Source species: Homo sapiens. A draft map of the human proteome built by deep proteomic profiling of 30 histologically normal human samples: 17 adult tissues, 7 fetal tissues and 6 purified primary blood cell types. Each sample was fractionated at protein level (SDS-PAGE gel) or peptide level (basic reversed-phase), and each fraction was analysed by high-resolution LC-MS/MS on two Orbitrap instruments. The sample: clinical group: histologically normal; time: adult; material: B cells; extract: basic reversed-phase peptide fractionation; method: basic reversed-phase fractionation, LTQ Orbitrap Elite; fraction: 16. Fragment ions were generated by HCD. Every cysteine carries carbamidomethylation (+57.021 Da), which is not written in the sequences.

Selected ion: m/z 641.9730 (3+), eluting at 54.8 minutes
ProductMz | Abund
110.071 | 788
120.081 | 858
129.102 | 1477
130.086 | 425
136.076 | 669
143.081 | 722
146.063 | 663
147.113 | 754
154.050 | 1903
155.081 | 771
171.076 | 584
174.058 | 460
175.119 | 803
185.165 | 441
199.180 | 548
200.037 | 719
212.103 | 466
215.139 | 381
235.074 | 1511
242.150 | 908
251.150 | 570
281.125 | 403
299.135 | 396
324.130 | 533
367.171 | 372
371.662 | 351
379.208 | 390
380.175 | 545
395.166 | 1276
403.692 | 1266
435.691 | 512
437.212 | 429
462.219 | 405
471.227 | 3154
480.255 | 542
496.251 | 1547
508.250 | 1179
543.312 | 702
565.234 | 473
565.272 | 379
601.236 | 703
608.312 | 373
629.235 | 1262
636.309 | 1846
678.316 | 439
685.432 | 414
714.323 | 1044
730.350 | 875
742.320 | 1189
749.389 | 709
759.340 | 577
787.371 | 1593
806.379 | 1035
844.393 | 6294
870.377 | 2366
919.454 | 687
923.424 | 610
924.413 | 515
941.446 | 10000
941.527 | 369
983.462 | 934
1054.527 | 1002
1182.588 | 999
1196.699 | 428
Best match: SM(+15.99)AGEHIQLPGGSFGYTR
Assignment confidence: secure
Alternative assignments: n/a
Chemical formula: C83H126N24O27S
Mass error: +1.4 ppm
Source protein: 4-trimethylaminobutyraldehyde dehydrogenase (ALDH9A1, P49189)
Taxon: Homo sapiens
Precursor neutral mass: 1922.897 Da
Marked peaks:
110.071	H immonium
120.081	F immonium
136.076	Y immonium
155.081	int PG
171.076	b2-CH4SO
175.119	y1
212.103	int PGG
235.074	b2
242.150	int IQ
251.150	int HI
299.135	b4-CH4SO
324.130	int GEH
371.662	b7++
379.208	int HIQ
395.166	int AGEH
435.691	b8++
437.212	int GEHI
462.219	y9-H2O++
471.227	y9++
496.251	y4
508.250	int EHIQ
565.234	b6-CH4SO
601.236	a6
629.235	b6
678.316	b7-CH4SO
714.323	a7
730.350	y6
742.320	b7
787.371	y7
806.379	b8-CH4SO
844.393	y8
870.377	b8
924.413	y9-NH3
941.446	y9
983.462	b9
1054.527	y10
1182.588	y11